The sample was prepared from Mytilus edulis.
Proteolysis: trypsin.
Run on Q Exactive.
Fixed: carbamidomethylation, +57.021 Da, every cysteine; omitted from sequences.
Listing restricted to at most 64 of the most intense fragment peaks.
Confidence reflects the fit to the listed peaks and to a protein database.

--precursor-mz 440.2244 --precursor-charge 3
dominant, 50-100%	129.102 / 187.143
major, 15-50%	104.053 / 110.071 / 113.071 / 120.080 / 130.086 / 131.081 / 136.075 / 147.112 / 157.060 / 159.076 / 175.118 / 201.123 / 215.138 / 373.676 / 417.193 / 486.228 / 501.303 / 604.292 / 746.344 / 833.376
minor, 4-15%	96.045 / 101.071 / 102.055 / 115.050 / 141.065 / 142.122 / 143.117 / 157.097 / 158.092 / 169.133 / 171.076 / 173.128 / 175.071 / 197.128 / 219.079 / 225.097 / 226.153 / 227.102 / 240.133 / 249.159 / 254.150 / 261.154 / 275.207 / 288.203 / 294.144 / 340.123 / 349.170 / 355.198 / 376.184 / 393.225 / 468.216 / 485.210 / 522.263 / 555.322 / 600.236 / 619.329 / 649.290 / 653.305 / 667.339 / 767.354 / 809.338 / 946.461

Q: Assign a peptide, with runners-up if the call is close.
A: GTLTLSPYHSDK, 0.99

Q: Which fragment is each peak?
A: y1 at 147.112 | y3 at 349.170 | y4 at 486.228 | y5 at 649.290 | y6 at 746.344 | y6 2+ at 373.676 | y7 at 833.376 | y7 2+ at 417.193 | y8 at 946.461 | b2 at 159.076 | y1-H2O at 129.102 | y1-NH3 at 130.086 | y4-H2O at 468.216 | b2-H2O at 141.065 | b3-H2O at 254.150 | b4-H2O at 355.198 | a2 at 131.081 | HSD internal at 340.123 | SPYH internal at 485.210 | PYHSD internal at 600.236 | imm. H at 110.071 | imm. Y at 136.075